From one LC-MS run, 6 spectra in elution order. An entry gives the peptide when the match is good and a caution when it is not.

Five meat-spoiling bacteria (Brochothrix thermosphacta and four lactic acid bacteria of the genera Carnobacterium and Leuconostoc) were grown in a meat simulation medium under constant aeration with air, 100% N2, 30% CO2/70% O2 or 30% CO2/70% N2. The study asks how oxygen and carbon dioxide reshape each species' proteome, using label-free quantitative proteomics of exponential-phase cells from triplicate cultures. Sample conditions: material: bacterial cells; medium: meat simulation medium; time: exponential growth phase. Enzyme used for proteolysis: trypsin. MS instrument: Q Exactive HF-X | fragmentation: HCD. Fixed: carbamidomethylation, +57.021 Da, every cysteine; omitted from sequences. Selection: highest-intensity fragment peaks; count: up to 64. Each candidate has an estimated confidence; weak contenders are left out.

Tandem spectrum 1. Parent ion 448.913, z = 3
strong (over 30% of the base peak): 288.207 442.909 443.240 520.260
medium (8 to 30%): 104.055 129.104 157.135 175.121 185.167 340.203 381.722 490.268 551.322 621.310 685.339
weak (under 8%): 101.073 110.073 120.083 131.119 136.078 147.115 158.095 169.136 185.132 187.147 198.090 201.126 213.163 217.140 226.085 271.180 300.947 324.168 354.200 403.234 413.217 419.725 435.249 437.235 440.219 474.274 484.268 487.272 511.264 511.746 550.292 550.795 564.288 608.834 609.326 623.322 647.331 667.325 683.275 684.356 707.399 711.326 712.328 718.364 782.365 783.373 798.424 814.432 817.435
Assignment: QDKRPVMSDIR
Match confidence: 0.99
Other contenders: none in contention
Protein: Replicative DNA helicase (dnaB, A0AAW9K1Z6) | Measured neutral mass: 1343.717 Da
Assigned peaks:
- y1, 175.121
- y2, 288.207
- y3, 403.234
- y4, 490.268
- y5, 621.310
- y7, 817.435
- y8(2+), 487.272
- y9(2+), 551.322
- y10(2+), 608.834
- y1-17, 158.095
- y2-17, 271.180
- b2-18, 226.085
- b4-17, 511.264
- b6-17, 707.399
- b6-17(2+), 354.200
- b7-17(2+), 419.725
- b9-18(2+), 520.260
- a1, 101.073
- prec-18(3+), 442.909
- prec-17(3+), 443.240
- immonium M, 104.055

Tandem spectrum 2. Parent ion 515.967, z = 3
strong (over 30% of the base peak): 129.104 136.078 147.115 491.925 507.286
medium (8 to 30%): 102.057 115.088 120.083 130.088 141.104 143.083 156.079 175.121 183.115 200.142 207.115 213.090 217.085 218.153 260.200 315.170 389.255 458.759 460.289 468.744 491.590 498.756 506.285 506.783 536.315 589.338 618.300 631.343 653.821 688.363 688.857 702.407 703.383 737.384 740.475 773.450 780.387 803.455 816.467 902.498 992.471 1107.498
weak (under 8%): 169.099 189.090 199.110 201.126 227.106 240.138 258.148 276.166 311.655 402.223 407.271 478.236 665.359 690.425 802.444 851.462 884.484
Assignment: AAGEVYSKPIVIGNK
Match confidence: 0.45
Other contenders: KSSLQEQIATKNAK - 0.05; none of these - 0.50
Another sequence also explains some of the peaks.
Measured neutral mass: 1544.879 Da
Assigned peaks (best match):
- y1, 147.115
- y7, 740.475
- y13(2+), 702.407
- b2, 143.083
- y1-17, 130.088
- a2, 115.088
- immonium Y, 136.078

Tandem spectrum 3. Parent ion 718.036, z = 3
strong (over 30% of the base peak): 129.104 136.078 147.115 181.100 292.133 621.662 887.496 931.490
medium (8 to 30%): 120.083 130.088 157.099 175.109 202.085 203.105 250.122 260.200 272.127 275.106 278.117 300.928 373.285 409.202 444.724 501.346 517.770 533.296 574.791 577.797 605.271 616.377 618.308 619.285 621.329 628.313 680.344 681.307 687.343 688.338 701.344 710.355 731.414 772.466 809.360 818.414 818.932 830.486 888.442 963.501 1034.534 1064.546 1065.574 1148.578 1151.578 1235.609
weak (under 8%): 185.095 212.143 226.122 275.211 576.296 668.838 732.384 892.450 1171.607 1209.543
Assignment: M[+15.9949]KANELNALSTAEMVEKEK
Match confidence: 0.90
Other contenders: none in contention
Protein: Large ribosomal subunit protein uL29 (rpmC, A0AAW9K7R5) | Measured neutral mass: 2151.086 Da
Assigned peaks:
- y1, 147.115
- y4, 533.296
- y7, 892.450
- y8, 963.501
- y9, 1064.546
- y10, 1151.578
- y10(2+), 576.296
- b7(2+), 409.202
- b8, 888.442
- b8(2+), 444.724
- y1-18, 129.104
- y1-17, 130.088
- b2-64, 212.143
- b11-18, 1171.607

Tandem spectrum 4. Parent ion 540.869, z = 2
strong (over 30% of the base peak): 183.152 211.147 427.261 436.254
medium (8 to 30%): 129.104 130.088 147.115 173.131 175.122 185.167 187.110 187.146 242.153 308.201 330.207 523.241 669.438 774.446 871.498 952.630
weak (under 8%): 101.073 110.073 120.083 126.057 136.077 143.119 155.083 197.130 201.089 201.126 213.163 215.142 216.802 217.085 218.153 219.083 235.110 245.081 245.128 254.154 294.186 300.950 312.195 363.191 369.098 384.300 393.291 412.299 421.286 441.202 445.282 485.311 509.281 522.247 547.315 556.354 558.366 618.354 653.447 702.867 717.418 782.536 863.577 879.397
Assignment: KGLIIAGPLAK
Match confidence: 0.90
Other contenders: none in contention
Protein: 2-succinyl-5-enolpyruvyl-6-hydroxy-3-cyclohexene-1-carboxylate synthase (menD, A0AAW9JUB2) | Measured neutral mass: 1079.723 Da
Assigned peaks:
- y1, 147.115
- y2, 218.153
- y5, 485.311
- y6, 556.354
- y7, 669.438
- y8, 782.536
- y10, 952.630
- b4, 412.299
- b7, 653.447
- b9, 863.577
- y1-18, 129.104
- y1-17, 130.088
- y2-17, 201.126
- a4, 384.300

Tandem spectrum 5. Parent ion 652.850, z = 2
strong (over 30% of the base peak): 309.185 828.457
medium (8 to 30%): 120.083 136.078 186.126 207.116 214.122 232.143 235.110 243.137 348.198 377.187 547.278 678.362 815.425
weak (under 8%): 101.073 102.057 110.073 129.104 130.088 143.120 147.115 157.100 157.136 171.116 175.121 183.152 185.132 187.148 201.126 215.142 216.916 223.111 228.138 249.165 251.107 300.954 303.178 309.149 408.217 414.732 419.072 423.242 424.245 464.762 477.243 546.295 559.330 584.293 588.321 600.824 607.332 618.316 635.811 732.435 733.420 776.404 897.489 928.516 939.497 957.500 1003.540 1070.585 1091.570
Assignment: NVYIHAFLDGR
Match confidence: 0.99
Other contenders: none in contention
Protein: 2,3-bisphosphoglycerate-independent phosphoglycerate mutase (gpmI, A0AAW9K1F3) | Measured neutral mass: 1303.685 Da
Assigned peaks:
- y1, 175.121
- y2, 232.143
- y5, 607.332
- y6, 678.362
- y7, 815.425
- y7(2+), 408.217
- y8, 928.516
- y8(2+), 464.762
- y9, 1091.570
- y9(2+), 546.295
- b2, 214.122
- b3, 377.187
- a2, 186.126
- immonium H, 110.073
- immonium F, 120.083
- immonium Y, 136.078

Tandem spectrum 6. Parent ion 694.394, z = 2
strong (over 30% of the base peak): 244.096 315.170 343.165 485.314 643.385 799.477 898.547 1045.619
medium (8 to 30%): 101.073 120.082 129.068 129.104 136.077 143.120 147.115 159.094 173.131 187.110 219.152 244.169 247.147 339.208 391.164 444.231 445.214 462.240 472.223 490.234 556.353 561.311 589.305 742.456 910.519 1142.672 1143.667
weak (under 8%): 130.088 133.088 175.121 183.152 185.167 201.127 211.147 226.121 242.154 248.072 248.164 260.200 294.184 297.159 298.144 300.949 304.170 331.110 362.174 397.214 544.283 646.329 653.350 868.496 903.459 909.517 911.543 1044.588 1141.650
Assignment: GADVFVGVSAPGALK
Match confidence: 0.99
Other contenders: none in contention
Protein: NADP-dependent malic enzyme (RAK27_14050, A0AAW9K4X3) | Measured neutral mass: 1386.773 Da
Assigned peaks:
- y1, 147.115
- y2, 260.200
- y5, 485.314
- y6, 556.353
- y7, 643.385
- y8, 742.456
- y9, 799.477
- y10, 898.547
- y11, 1045.619
- b2, 129.068
- b3, 244.096
- b4, 343.165
- b5, 490.234
- b6, 589.305
- b7, 646.329
- y1-18, 129.104
- y1-17, 130.088
- b5-18, 472.223
- a2, 101.073
- a4, 315.170
- a5, 462.240
- a6, 561.311
- int. VS, 187.110
- int. VF-28, 219.152
- int. APG, 226.121
- int. GAL, 242.154
- int. VF, 247.147
- int. APGA, 297.159
- int. FVG, 304.170
- int. PGAL, 339.208
- int. DVF, 362.174
- immonium F, 120.082